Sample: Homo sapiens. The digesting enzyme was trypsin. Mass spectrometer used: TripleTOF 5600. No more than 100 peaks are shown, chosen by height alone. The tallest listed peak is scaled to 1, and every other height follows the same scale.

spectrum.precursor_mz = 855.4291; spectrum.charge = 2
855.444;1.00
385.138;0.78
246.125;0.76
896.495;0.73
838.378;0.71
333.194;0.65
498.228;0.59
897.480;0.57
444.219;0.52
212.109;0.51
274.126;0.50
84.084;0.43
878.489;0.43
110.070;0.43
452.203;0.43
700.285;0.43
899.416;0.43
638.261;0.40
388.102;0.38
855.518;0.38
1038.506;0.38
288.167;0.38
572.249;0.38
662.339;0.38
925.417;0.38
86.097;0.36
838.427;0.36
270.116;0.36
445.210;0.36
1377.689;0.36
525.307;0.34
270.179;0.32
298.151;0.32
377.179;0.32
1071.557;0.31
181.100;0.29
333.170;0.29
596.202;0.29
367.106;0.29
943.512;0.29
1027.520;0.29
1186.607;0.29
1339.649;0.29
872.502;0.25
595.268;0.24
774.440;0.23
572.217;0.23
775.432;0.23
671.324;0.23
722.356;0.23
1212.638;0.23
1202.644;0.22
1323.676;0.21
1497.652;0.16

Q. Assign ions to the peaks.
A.
333.194: y2 +WK
662.339: y5 +SLE
775.432: y6 +I
872.502: y7 +P
943.512: y8 +A
1186.607: y11 +DGA
1323.676: y12 +H
274.126: b2 +C(+57.02)L
838.378: b8
1377.689: b13
444.219: y3-18
445.210: y3-17
246.125: a2
855.444: parent^2+
86.097: imm. L/I
110.070: imm. H

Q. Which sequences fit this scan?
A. C(+57.02)LIHDGAAPISLEWK
ID confidence: probable